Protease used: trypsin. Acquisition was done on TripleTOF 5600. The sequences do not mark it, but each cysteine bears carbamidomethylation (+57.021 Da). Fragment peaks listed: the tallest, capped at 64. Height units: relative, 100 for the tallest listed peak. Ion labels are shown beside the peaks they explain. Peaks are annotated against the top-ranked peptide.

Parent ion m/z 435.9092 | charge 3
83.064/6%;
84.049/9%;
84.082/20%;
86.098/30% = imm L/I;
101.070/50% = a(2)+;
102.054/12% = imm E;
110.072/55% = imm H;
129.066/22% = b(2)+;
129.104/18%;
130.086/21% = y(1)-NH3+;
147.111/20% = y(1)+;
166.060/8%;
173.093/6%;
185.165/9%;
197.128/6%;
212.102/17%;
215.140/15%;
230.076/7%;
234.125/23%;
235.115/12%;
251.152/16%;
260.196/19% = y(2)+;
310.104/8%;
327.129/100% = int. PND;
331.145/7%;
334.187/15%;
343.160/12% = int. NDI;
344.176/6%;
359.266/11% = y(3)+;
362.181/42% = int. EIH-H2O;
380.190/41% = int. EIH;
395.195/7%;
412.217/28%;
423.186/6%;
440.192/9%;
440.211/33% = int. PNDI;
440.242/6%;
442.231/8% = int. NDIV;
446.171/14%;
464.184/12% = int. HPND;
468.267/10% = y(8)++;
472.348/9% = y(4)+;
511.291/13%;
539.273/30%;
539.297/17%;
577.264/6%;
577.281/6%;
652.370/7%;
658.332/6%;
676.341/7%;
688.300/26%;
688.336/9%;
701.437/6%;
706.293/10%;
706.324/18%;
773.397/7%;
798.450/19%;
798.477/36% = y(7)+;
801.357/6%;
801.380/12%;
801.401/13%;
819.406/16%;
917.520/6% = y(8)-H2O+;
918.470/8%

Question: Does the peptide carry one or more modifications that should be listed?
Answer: None.

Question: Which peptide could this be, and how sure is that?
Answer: GAEIHPNDIVIK
Chance of being right: 99%
Alternative assignments: -

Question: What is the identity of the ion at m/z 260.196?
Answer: m/z 260.196 = y(2)+; the last 2 residues (IK), charge 1+.

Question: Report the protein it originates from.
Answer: (R,R)-butanediol dehydrogenase (bdhA, O34788), residues 272 to 283.

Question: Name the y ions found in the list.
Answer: y1, y2, y3, y4, y7 and y8.

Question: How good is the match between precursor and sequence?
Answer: Theory gives m/z 435.9102; the error is then -2.4 ppm.